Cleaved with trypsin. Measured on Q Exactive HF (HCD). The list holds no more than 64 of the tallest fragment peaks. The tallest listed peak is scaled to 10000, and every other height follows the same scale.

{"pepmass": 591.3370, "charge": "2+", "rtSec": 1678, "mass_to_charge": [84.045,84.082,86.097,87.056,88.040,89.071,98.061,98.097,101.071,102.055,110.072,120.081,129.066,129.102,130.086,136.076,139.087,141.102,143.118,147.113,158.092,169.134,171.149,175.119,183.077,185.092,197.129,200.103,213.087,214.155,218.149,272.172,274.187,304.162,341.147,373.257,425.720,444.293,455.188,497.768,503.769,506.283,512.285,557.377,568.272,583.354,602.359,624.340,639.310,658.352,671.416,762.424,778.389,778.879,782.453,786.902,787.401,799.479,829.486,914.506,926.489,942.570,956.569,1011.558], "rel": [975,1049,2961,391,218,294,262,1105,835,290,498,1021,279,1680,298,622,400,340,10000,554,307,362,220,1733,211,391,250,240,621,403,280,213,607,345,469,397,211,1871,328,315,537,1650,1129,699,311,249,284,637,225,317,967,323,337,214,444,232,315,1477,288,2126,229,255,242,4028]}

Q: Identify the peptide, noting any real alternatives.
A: [+57.0215]-LPDQNIAVVR
Assignment confidence: very likely, 90%
Other contenders: none close

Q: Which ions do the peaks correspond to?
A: a1 143.12, y9 1011.56, imm. L/I 86.10, y8 914.51, y4 444.29, y1 175.12, y9++ 506.28, y7 799.48, imm. Q-NH3 84.05, y6 671.42, imm. Q 101.07, y5 557.38, internal PD 213.09, y2 274.19, internal PDQ 341.15, y7-NH3 782.45, y3 373.26, internal PD-CO 185.09, imm. N 87.06, internal PDQN 455.19, y9-NH3++ 497.77, internal PDQNI 568.27, y1-NH3 158.09, internal PDQNIA 639.31, imm. D 88.04

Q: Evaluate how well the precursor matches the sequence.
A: The m/z calculates to 591.3355, so the error is +2.6 ppm.

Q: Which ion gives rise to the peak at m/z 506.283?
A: mz=506.283; ion=y9++; description=the last 9 residues (PDQNIAVVR), charge 2+

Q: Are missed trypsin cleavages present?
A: Zero missed sites.

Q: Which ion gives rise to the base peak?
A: At m/z 143.118 the ion is a1, which denotes the first residue (L), charge 1+, minus CO.